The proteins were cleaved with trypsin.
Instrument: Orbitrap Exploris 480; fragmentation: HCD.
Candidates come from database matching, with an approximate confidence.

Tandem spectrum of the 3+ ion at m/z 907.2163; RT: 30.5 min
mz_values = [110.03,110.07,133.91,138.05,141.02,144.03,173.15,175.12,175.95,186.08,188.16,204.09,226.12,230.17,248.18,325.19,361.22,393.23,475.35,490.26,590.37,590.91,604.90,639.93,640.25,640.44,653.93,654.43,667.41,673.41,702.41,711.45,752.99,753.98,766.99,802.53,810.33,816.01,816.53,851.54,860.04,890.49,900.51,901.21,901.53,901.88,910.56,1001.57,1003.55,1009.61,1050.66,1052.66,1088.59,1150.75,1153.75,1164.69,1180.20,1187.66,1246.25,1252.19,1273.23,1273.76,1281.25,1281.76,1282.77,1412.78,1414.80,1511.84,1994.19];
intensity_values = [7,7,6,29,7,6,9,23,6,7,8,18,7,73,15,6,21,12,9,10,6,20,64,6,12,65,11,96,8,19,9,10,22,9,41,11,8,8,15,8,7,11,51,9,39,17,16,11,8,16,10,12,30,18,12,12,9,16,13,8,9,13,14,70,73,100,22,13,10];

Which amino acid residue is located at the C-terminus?
Arginine, symbol R.

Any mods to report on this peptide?
Yes, the peptide carries a TMT 6/10/11-plex tag on the N-terminus, a TMT 6/10/11-plex tag on K3 and a TMT 6/10/11-plex tag on K4.

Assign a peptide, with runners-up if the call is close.
[TMT6plex]-YTK[TMT6plex]K[TMT6plex]VPQVSTPTLVEVSR
Match confidence: 99%
Could also be: none in contention

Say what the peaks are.
1412.78 y13
654.43 b5++
230.17 cleaved tag
604.90 b4++
900.51 y8
766.99 b7++
901.53 parent-NH3+++
1088.59 y10
175.12 y1
361.22 y3
1009.61 b12++
1187.66 y11
910.56 b10++
816.53 b8++
1511.84 y14
393.23 b1
1001.57 y9
490.26 y4
702.41 y6
1180.20 b15++
901.21 parent-H2O+++
851.54 b3
860.04 b9++
226.12 internal PQ
325.19 internal VPQ

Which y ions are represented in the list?
y1, y3, y4, y6, y8, y9, y10, y11, y13 and y14.

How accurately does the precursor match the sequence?
By calculation the m/z is 907.2157, which means an error of +0.7 ppm.

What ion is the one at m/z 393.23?
That peak, m/z 393.23, is b1: the first residue (Y), charge 1+.